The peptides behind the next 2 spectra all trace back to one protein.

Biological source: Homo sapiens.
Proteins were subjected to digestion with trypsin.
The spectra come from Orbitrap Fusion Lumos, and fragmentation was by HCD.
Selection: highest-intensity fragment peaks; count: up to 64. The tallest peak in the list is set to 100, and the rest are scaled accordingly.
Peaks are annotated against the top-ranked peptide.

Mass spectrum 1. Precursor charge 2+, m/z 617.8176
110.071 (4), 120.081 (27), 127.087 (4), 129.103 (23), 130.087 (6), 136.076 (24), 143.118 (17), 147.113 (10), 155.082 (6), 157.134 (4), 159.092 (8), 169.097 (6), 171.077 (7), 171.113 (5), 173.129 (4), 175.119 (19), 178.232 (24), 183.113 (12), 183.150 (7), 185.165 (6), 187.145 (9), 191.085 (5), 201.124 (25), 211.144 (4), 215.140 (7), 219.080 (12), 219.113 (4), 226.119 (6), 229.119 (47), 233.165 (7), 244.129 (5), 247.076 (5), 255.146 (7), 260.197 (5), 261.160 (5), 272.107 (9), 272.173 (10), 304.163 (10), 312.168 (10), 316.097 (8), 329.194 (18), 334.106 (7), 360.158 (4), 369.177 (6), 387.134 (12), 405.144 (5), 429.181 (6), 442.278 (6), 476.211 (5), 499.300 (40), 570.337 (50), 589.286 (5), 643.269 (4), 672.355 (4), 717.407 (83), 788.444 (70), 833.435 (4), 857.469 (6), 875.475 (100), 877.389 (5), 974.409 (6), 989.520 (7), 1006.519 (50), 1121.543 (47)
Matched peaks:
175.119  y1 +R
272.173  y2 +P
329.194  y3 +G
442.278  y4 +L
499.300  y5 +G
570.337  y6 +A
717.407  y7 +F
788.444  y8 +A
875.475  y9 +S
1006.519  y10 +M
1121.543  y11 +D
229.119  b2 +ID
360.158  b3 +M
255.146  y2-NH3
312.168  y3-NH3
857.469  y9-H2O
429.181  b4-H2O
201.124  a2
127.087  GP-CO internal
143.118  GL-CO internal
155.082  GP internal
171.113  GL internal
191.085  MS-CO internal
219.080  MS internal
219.113  AF internal
247.076  DM internal
316.097  DMS-H2O internal
334.106  DMS internal
405.144  DMSA internal
120.081  Imm-F
Candidate peptides:
1) IDMSAFAGLGPR, probability 0.99

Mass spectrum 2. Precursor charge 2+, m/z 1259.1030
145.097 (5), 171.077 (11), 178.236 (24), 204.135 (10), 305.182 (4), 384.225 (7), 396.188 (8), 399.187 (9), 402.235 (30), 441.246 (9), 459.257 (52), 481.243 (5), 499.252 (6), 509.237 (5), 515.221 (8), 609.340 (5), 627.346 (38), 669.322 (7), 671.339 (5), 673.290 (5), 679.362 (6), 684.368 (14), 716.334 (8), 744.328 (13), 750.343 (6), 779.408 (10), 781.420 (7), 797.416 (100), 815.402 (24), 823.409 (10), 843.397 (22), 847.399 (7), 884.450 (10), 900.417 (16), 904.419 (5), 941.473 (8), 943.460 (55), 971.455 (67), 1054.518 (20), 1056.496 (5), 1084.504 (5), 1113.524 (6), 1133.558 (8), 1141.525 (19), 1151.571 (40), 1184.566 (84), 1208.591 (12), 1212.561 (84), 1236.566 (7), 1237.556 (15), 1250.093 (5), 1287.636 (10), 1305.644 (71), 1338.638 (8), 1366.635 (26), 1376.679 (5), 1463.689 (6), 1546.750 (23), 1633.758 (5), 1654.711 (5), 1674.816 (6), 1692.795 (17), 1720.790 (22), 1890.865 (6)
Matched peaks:
204.135  y2 +GK
305.182  y3 +T
402.235  y4 +P
459.257  y5 +G
627.346  y7 +PA
684.368  y8 +G
797.416  y9 +P(ox)
884.450  y10 +S
941.473  y11 +G
1054.518  y12 +P(ox)
1151.571  y13 +P
1208.591  y14 +G
1305.644  y15 +P
1376.679  y16 +A
1546.750  y18 +P(ox)G
1674.816  y20 +GA
515.221  b5
673.290  b7 +TG
744.328  b8 +A
843.397  b9 +V
900.417  b10 +G
971.455  b11 +A
1084.504  b12 +P(ox)
1141.525  b13 +G
1212.561  b14 +A
1366.635  b16 +PG
1463.689  b17 +P
1633.758  b19 +P(ox)G
1720.790  b20 +S
1890.865  b22 +P(ox)G
384.225  y4-H2O
441.246  y5-H2O
609.340  y7-H2O
779.408  y9-H2O
1133.558  y13-H2O
1287.636  y15-H2O
716.334  a8
815.402  a9
943.460  a11
1113.524  a13
1184.566  a14
1338.638  a16
1692.795  a20
1250.093  p-H2O(2+)
171.077  P(ox)G internal
396.188  P(ox)GAPG internal
481.243  PAGPTG internal
509.237  PGPP(ox)GS internal
Candidate peptides:
1) GDRGETGAVGAP(ox)GAPGPP(ox)GSP(ox)GPAGPTGK, probability 0.90

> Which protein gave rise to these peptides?
Collagen alpha-1(II) chain (COL2A1, P02458).

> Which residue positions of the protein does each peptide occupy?
GDRGETGAVGAPGAPGPPGSPGPAGPTGK (1056-1084), IDMSAFAGLGPR (1218-1229).

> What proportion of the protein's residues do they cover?
They cover 3% of the protein, 41 of its 1487 residues.